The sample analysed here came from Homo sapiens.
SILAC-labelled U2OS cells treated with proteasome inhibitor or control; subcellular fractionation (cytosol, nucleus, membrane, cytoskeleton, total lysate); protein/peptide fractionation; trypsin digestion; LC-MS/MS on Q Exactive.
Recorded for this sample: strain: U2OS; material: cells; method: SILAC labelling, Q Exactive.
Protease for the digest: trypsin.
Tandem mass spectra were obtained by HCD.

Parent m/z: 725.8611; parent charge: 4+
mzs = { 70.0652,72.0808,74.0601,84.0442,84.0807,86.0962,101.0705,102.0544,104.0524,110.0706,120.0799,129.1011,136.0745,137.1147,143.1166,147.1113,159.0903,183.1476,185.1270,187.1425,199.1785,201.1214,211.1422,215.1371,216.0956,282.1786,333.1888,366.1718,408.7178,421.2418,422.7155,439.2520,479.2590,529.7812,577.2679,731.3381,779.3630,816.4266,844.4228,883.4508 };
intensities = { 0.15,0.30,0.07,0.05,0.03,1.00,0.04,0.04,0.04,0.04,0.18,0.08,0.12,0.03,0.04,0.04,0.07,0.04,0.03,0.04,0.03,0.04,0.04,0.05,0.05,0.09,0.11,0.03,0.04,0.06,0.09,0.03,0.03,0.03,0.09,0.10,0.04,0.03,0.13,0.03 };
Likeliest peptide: AFRSDPGLLTNTMDVFVKEPSFDWK
Probability: 0.90
Could also be: n/a
Mass error: -2.1 ppm
Matched intensity: 81%
Protein's organism: Homo sapiens
Neutral mass: 2899.415 Da
Annotation: 70.07 imm P, 72.08 imm V, 74.06 y1++, 84.04 imm E-H2O, 84.08 imm K-NH3, 86.10 imm L/I, 102.05 imm E, 104.05 imm M, 120.08 imm F, 129.10 y1-H2O, 147.11 y1, 159.09 imm W, 187.14 internal LT-CO, 215.14 internal LT, 216.10 y3-NH3++, 333.19 y2, 366.17 b7++, 422.72 b8++, 479.26 b9++, 529.78 b10++, 577.27 b5, 731.34 b7, 779.36 y6, 816.43 a8, 844.42 b8